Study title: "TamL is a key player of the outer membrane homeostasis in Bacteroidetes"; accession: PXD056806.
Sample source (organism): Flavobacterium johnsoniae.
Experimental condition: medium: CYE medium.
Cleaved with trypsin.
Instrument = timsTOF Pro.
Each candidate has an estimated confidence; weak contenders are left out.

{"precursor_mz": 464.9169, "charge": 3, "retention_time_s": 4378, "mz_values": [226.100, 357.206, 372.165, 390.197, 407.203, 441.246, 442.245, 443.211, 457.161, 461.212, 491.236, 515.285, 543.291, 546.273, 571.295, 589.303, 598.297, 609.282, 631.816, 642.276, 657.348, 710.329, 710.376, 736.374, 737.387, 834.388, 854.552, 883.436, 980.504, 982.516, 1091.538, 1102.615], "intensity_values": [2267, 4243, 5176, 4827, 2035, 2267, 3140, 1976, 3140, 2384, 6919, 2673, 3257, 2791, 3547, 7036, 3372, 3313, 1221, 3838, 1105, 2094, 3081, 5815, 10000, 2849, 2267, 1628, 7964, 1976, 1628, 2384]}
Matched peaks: y4 at 442.25, y5 at 589.30, y6 at 736.37, y7 at 883.44, y8 at 980.50, b6 at 657.35, y5-H2O at 571.30, y9-H2O at 1091.54, y9-H2O++ at 546.27, y11-NH3++ at 631.82, internal FSH at 372.17
First choice: LGIEPFFFSHAK
Est. probability: 90%
Could also be: nothing close
PTMs: none; Molecular formula: C69H97N15O16; Theoretical neutral mass: 1391.7238 Da; Precursor error: +3.7 ppm; Intensity explained: 37%; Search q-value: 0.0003; Neutral mass: 1391.729 Da